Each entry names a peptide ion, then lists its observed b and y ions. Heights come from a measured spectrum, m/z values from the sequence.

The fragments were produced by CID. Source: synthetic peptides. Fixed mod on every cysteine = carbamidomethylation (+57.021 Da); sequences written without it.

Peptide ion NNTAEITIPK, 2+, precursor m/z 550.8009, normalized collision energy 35
229.093/43 b2
244.166/87 y2
286.194/1 y5^2
330.141/22 b3
357.250/26 y3
386.234/5 y7^2
401.178/14 b4
436.758/5 y8^2
458.297/26 y4
493.779/17 y9^2
530.221/14 b5
571.381/21 y5
643.305/12 b6
700.424/53 y6
744.352/14 b7
771.461/100 y7
857.436/51 b8
872.509/92 y8
954.489/4 b9
986.552/2 y9

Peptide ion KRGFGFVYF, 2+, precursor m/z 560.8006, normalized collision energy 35
166.086/2 y1
285.203/1 b2
329.150/32 y2
347.195/2 b6^2
396.729/12 b7^2
478.261/100 b8^2
489.293/3 b4
496.753/2 y8^2
546.315/2 b5
693.383/14 b6
792.452/68 b7
955.515/10 b8
992.499/3 y8

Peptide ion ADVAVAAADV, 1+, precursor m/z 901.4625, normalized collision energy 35
357.177/3 b4
446.225/5 y5
456.245/10 b5
527.282/19 b6
545.293/5 y6
598.320/44 b7
616.330/2 y7
669.357/78 b8
715.398/2 y8
784.384/100 b9
830.425/4 y9

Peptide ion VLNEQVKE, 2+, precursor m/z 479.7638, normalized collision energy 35
148.060/8 y1
213.160/30 b2
276.155/31 y2
327.203/6 b3
373.688/5 y6^2
375.224/7 y3
406.237/6 b7^2
430.230/6 y7^2
456.245/5 b4
503.282/7 y4
584.304/7 b5
632.325/13 y5
683.372/33 b6
746.368/100 y6
811.467/17 b7
859.452/6 y7

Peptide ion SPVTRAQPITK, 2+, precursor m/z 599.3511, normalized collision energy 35
185.092/2 b2
248.160/23 y2
284.160/2 b3
361.245/2 y3
370.706/3 b7^2
419.233/9 b8^2
457.775/2 y8^2
458.297/55 y4
475.775/7 b9^2
507.309/5 y9^2
526.298/6 b10^2
541.309/7 b5
555.835/11 y10^2
586.356/2 y5
612.346/4 b6
657.393/5 y6
740.405/100 b7
813.494/4 y7
837.458/2 b8
914.542/9 y8
950.542/61 b9
1013.610/4 y9
1051.589/23 b10

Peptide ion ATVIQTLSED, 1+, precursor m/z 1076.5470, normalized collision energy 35
385.245/6 b4
513.303/12 b5
564.251/14 y5
614.351/25 b6
692.310/57 y6
727.435/92 b7
805.394/24 y7
814.467/35 b8
904.462/4 y8
943.509/100 b9

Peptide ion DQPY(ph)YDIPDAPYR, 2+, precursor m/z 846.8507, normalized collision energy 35
341.146/2 b3
435.235/3 y3
506.272/6 y4
584.175/2 b4
621.299/4 y5
676.782/1 y10^2
718.352/60 y6
725.308/100 y11^2
747.239/3 b5
789.337/4 y12^2
831.436/10 y7
862.266/2 b6
946.463/4 y8
975.350/42 b7
1109.526/3 y9
1187.429/3 b9
1258.466/6 b10
1449.609/9 y11
1518.583/2 b12